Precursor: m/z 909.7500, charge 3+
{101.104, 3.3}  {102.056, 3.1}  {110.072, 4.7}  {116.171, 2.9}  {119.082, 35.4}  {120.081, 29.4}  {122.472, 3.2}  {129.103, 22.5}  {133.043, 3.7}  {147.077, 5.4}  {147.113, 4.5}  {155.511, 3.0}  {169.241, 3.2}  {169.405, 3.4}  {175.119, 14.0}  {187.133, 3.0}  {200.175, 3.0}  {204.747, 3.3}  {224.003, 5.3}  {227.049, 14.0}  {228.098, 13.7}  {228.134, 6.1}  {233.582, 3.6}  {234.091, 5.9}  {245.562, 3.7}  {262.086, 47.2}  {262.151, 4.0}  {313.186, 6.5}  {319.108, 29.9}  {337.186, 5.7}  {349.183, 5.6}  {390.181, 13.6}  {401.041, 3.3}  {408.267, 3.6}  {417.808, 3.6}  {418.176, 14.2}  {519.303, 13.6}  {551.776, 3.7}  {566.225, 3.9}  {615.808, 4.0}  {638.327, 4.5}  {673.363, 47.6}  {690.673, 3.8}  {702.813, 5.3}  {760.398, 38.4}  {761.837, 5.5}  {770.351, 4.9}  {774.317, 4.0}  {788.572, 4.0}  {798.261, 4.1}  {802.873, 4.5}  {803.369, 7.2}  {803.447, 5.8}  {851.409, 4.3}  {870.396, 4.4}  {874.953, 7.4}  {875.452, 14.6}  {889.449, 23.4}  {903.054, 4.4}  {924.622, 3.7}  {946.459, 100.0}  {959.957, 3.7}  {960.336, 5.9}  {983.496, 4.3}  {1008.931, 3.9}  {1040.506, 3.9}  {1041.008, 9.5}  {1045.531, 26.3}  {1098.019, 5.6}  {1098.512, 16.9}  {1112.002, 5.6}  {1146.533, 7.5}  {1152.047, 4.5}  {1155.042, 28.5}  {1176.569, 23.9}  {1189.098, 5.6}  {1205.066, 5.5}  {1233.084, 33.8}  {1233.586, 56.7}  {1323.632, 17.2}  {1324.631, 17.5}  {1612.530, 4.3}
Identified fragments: 175.119 -> y(1) +R; 262.151 -> y(2) +S; 349.183 -> y(3) +S; 673.363 -> y(6) +PQV; 337.186 -> y(6)^2; 760.398 -> y(7) +S; 946.459 -> y(9) +GE; 1045.531 -> y(10) +V; 1176.569 -> y(11) +M; 1323.632 -> y(12) +F; 874.953 -> y(16)^2; 1040.506 -> y(19)^2 +DES; 1098.019 -> y(20)^2 +D; 1155.042 -> y(21)^2 +N; 1233.084 -> y(23)^2 +GV; 262.086 -> b(2) +TC[+57.0215]; 319.108 -> b(3) +G; 418.176 -> b(4) +V; 1146.533 -> y(21)-NH3^2; 960.336 -> b(9)-H2O; 234.091 -> a(2); 390.181 -> a(4); 228.134 -> int(QV); 313.186 -> int(PSK); 102.056 -> E immonium; 120.081 -> F immonium; 133.043 -> C(cam) immonium; 875.452 -> y(16)^2+i; 1041.008 -> y(19)^2+i; 1098.512 -> y(20)^2+i; 1233.586 -> y(23)^2+i; 1324.631 -> y(12)+i
Call: TC[+57.0215]GVNDDESPSKIFMVGESPQVSSR isolated at M+1 [85%]; else something else [15%]
Molecular formula: C112H180N32O43S2 | Explained intensity: 68% | Backbone bonds with an ion: 15 of 24 | From protein: DNA helicase B (HELB, Q8NG08) | Measured neutral mass: 2726.228 Da (M+1 peak) | Order not shown by the fragments: T1-C2, D7-S9, P10-I13, G17-E18, P20-V22

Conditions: Taxon: Homo sapiens. The sample: strain: K562; material: cytoplasmic fraction; extract: total protein; method: nanoLC-MS/MS Q Exactive Plus, data-dependent. The digest was prepared with trypsin. Fragmentation | HCD.